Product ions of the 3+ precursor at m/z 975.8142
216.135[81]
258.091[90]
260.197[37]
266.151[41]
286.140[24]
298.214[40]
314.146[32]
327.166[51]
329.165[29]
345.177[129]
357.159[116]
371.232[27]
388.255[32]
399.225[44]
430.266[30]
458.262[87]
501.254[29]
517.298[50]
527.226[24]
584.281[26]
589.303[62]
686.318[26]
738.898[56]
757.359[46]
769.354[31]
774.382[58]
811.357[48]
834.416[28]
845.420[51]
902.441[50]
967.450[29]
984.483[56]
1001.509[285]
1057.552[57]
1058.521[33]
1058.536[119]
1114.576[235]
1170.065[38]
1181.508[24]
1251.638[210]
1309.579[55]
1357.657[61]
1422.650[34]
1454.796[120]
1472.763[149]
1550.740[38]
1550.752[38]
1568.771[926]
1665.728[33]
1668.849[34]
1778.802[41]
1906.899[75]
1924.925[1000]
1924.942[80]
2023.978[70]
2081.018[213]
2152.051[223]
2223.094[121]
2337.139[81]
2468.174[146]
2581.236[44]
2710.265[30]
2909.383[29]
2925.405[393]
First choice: SKEIMNAAGVPC[Carbamidomethyl]VPGYHGPEQSVEQLK
Chance of being right: 99%
PTMs: carbamidomethylation on C12
Chemical formula: C126H201N35O41S2
Theoretical neutral mass: 2924.4161 Da
Error: +1.6 ppm
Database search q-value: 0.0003
From protein: Uncharacterized protein (SMACR_01282, A0A8S8ZXI4)
Taxon: Sordaria macrospora
Order not shown by the fragments: S1-K2, P11-C12, P14-Y16, P19-V23, L26-K27
Peak labels: y17 (1924.925) | y14 (1568.771) | b10 (1001.509) | y10 (1114.576) | y20 (2152.051) | y19 (2081.018) | y11 (1251.638) | y23 (2468.174) | b3 (345.177) | y21 (2223.094) | VPC[Carbamidomethyl] internal (357.159) | PC[Carbamidomethyl] internal (258.091) | b4 (458.262) | b2 (216.135) | y22 (2337.139) | y17-18 (1906.899) | y18 (2023.978) | b5 (589.303) | b13 (1357.657) | b7 (774.382) | y9 (1057.552) | b10-17 (984.483) | b3-18 (327.166) | b8 (845.420) | y4 (517.298) | b9 (902.441) | b7-17 (757.359) | y24 (2581.236) | y14-18 (1550.752) | y2 (260.197) | NAAG internal (314.146) | y3 (388.255) | a4 (430.266) | b10(2+) (501.254) | y15(2+) (834.416) | y3-17 (371.232) | b6-17 (686.318)

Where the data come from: Sample species: Sordaria macrospora. Conditions of this sample: material: mycelium; medium: Sordaria Westergaard's medium with 50 nM biotin and 40 mg/L arginine; time: 4 days growth; treatment: biotin boost 10 µM, 30 min; extract: biotin affinity purification (Strep-Tactin). Digested with trypsin. Instrument used: Q Exactive HF. Fragment peaks have been charge-reduced to 1+ wherever their charge could be determined.